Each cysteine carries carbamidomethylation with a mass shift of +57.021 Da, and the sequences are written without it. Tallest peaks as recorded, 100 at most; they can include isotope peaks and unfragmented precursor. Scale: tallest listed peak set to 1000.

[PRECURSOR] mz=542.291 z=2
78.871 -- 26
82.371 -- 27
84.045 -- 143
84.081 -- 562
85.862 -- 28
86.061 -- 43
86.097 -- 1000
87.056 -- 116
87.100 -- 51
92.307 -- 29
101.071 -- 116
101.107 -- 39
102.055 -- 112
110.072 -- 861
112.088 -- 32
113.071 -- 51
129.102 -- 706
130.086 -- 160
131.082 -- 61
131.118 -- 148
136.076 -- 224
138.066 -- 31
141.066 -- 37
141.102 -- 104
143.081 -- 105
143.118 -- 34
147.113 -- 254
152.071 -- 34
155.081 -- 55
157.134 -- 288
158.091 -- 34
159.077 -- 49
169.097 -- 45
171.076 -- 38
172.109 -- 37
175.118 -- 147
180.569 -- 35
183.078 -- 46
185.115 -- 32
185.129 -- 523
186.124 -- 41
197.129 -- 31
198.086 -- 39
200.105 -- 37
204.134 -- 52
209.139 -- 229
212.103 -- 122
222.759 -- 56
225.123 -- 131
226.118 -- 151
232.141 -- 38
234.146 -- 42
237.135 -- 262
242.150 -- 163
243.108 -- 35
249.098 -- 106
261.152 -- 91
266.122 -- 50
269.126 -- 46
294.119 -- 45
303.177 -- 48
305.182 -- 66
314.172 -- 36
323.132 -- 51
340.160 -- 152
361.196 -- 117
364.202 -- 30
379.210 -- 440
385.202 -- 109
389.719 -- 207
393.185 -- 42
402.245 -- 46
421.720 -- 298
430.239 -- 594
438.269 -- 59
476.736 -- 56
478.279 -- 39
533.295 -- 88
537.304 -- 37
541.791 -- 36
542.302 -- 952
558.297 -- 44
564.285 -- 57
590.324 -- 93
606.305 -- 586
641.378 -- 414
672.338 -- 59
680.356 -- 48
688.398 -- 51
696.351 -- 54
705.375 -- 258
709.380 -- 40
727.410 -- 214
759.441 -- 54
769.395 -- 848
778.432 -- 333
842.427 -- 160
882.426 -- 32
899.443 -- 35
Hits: {"LQHVGM(ox)VAGR": "99%"}
Calculated monoisotopic mass: 1082.5655 Da
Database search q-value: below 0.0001
Neutral mass: 1082.567 Da
Order not shown by the fragments: L1-Q2, G5-M6
Explained peaks: 86.097 = Imm-L/I; 542.302 = y6-CH4SO; 110.072 = Imm-H; 606.305 = y6; 379.210 = b3; 641.378 = y7-CH4SO; 778.432 = y8-CH4SO; 421.720 = y8²⁺; 705.375 = y7; 389.719 = y8-CH4SO²⁺; 242.150 = b2; 842.427 = y8; 175.118 = y1; 84.045 = Imm-Q-NH3; 225.123 = b2-NH3; 361.196 = b3-H2O; 101.071 = Imm-Q; 533.295 = prec-H2O²⁺; 87.100 = Imm-L/I+i; 303.177 = y3; 402.245 = y4; 478.279 = b4; 232.141 = y2; 158.091 = y1-NH3; 112.088 = Imm-R-NH3

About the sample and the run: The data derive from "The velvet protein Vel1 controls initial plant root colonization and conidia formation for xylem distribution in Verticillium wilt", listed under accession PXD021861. Species sampled: Verticillium dahliae JR2. Sample conditions: strain: JR2; material: mycelium; medium: potato dextrose medium; time: 72 h growth; extract: GFP-Trap affinity pull-down. The peptides come from proteins digested with trypsin. Instrument: Q Exactive HF. Fragment peaks have been charge-reduced to 1+ wherever their charge could be determined.